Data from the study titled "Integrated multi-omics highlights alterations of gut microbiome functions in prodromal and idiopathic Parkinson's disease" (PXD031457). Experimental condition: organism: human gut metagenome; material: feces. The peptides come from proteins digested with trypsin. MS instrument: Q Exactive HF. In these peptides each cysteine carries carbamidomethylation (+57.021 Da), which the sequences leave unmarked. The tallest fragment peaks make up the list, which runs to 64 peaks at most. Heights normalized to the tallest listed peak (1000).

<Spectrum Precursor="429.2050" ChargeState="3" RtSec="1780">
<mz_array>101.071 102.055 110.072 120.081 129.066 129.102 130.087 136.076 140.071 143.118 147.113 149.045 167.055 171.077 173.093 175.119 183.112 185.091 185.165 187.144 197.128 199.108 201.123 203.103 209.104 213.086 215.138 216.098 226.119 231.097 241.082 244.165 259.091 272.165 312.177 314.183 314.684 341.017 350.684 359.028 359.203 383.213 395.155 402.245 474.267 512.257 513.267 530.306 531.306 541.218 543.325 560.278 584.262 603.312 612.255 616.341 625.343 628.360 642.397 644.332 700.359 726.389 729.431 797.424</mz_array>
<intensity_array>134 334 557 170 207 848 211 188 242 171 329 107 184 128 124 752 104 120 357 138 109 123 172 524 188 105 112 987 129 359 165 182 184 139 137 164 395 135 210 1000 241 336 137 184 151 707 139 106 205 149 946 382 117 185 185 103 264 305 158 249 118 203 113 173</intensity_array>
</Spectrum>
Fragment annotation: 175.119 [y1] | 312.177 [y2] | 383.213 [y3] | 512.257 [y4] | 625.343 [y5] | 726.389 [y6] | 797.424 [y7] | 231.097 [b2] | 584.262 [y10-NH3²⁺] | 213.086 [b2-H2O] | 203.103 [a2] | 102.055 [imm E] | 110.072 [imm H]
Top candidate: TEEEATIEAHR (0.99)
Elemental formula: C52H84N16O22; Theoretical neutral mass: 1284.5946 Da; Error: -1.1 ppm; Bonds covered: 8 of 10